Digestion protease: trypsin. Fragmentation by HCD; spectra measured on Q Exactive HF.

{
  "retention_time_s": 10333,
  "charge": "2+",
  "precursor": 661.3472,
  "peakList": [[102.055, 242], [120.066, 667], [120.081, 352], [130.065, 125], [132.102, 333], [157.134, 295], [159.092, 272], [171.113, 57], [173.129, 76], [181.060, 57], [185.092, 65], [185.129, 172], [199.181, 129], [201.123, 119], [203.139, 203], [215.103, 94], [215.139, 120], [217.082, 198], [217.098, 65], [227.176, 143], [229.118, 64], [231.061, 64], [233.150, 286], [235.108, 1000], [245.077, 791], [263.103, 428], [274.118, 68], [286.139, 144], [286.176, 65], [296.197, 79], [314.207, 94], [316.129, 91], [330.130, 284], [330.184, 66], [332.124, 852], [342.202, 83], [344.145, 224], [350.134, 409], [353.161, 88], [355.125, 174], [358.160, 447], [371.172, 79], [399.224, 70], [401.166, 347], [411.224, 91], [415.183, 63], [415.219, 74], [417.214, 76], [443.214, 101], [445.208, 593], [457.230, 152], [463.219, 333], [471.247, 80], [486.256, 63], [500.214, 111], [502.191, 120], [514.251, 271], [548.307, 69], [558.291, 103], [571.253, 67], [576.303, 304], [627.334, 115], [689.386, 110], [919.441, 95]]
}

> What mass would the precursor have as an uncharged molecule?
1320.680 Da, from (m/z − 1.00728) × 2.

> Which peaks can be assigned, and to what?
235.108 -> a2 | 332.124 -> b3-H2O | 120.066 -> y1 | 445.208 -> b4-H2O | 263.103 -> b2 | 350.134 -> b3 | 120.081 -> imm. F | 401.166 -> int. DDVA | 463.219 -> b4 | 576.303 -> b5 | 157.134 -> int. AI-CO | 233.150 -> y2 | 330.130 -> int. DDV | 102.055 -> y1-H2O | 344.145 -> int. LDD | 185.129 -> int. AI | 457.230 -> int. ILDD | 286.139 -> int. DVA | 227.176 -> int. LI | 199.181 -> int. LI-CO | 215.139 -> y2-H2O | 201.123 -> int. SL | 689.386 -> b6 | 558.291 -> b5-H2O | 443.214 -> int. LDDV | 919.441 -> b8 | 314.207 -> int. SLI | 215.103 -> int. DV | 342.202 -> int. ILD | 296.197 -> int. SLI-H2O | 173.129 -> int. SL-CO | 399.224 -> int. DVAI | 548.307 -> a5 | 286.176 -> y3-H2O | 229.118 -> int. LD | 231.061 -> int. DD | 171.113 -> int. VA

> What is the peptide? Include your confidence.
DFSLILDDVAIT
Estimated probability: 99%
Other contenders: none